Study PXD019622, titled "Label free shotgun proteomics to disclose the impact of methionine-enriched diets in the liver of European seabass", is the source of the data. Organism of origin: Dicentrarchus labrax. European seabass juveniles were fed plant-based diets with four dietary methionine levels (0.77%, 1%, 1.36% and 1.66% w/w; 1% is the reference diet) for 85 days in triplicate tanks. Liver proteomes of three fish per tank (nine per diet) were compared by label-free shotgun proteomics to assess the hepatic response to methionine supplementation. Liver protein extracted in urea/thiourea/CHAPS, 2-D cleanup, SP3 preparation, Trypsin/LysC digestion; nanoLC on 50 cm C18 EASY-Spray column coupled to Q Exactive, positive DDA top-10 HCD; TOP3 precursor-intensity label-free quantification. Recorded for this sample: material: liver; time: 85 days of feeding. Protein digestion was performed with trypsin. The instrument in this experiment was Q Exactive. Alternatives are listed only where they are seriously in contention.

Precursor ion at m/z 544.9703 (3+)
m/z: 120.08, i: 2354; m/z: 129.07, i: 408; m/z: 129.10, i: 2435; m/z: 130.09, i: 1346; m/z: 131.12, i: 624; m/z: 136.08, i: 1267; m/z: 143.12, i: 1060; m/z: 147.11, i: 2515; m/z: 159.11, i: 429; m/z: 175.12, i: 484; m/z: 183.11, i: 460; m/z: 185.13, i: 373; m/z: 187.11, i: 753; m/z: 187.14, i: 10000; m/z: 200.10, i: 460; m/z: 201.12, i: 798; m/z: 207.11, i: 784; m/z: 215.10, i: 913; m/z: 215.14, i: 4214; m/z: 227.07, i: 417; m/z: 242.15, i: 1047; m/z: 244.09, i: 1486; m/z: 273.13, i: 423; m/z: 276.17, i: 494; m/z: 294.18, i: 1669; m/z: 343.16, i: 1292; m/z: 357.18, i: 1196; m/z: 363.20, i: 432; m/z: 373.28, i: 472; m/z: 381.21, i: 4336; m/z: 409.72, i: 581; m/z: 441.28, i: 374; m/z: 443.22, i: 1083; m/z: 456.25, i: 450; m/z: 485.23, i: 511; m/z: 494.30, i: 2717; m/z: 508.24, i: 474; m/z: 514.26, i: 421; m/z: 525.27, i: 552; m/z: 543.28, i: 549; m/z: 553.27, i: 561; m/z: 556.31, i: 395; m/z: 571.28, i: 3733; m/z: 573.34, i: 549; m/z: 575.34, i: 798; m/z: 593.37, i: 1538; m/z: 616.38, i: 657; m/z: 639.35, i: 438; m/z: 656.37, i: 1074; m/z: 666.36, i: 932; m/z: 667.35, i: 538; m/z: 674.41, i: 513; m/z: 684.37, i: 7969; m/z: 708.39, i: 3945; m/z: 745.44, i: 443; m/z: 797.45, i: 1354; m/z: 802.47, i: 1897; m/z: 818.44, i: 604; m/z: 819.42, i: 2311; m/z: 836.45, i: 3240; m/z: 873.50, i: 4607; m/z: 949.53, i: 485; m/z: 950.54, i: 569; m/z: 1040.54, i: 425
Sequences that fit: {"KAQDAGLLQDVISFK": 0.99}
Monoisotopic mass: 1631.8883 Da; Error: +0.5 ppm; Share of listed intensity explained: 64%; Backbone bonds with an ion: 11 of 14; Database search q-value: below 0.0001; Protein: Trifunctional enzyme subunit beta, mitochondrial (hadhb, A0A8C4DLP6); Location: 257-271; Precursor neutral mass: 1631.889 Da; Order taken from the database: K1-D4
Peak labels:
684.37	b7
381.21	y3
708.39	y6
571.28	b6
836.45	y7
494.30	y4
147.11	y1
129.10	y1-H2O
120.08	immonium F
819.42	y7-NH3
294.18	y2
593.37	y5
244.09	QD internal
797.45	b8
130.09	y1-NH3
343.16	QDV internal
357.18	LQD internal
443.22	b4
656.37	a7
242.15	LQ internal
666.36	b7-H2O
215.10	DV internal
201.12	IS internal
187.11	DV-CO internal
818.44	y7-H2O
409.72	y7-H2O²⁺
950.54	y8 iso1
553.27	b6-H2O
667.35	b7-NH3
276.17	y2-H2O
949.53	y8
183.11	b2-NH3
200.10	AQ internal
456.25	LQDV internal
363.20	y3-H2O
1040.54	b10
514.26	b5
129.07	AG internal